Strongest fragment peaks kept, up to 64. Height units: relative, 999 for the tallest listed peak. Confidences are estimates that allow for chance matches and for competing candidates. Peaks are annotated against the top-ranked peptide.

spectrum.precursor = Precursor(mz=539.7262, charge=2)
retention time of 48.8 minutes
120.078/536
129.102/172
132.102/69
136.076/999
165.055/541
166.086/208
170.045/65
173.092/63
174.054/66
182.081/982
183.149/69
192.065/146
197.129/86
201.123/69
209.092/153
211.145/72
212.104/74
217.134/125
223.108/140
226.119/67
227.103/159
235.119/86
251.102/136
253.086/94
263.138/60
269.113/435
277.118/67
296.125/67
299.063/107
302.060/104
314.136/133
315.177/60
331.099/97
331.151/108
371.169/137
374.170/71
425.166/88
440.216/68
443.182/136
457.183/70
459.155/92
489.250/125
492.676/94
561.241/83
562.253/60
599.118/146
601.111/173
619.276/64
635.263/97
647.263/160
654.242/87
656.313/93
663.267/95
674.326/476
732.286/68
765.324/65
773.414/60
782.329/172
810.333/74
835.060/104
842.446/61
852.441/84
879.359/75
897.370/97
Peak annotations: 120.078 is immonium F, 136.076 is immonium Y, 182.081 is y1, 217.134 is a2, 251.102 is y2-H2O, 269.113 is y2, 296.125 is int. PES-H2O, 314.136 is int. PES, 374.170 is b3, 619.276 is a6, 647.263 is b6, 663.267 is int. PESEGY, 810.333 is b7, 879.359 is b8-H2O, 897.370 is b8
Proposed peptide: FPESEGYSY
ID confidence: 95%
Modifications: none | Calculated monoisotopic mass: 1077.4291 Da | Mass error: +8.1 ppm | Intensity explained: 42% | Precursor neutral mass: 1077.438 Da

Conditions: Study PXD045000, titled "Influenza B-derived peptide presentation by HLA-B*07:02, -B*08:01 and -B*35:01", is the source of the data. The sample analysed here came from Homo sapiens. Sample conditions: strain: C1R.B*35:01; material: B-lymphoblastoid cells; genotype: transfected with HLA-B*35:01; treatment: uninfected; extract: HLA class I peptides immunopurified with W6/32 antibody; fraction: pool 5. Measurement was carried out with no protease digestion. Analysis was carried out on Q Exactive.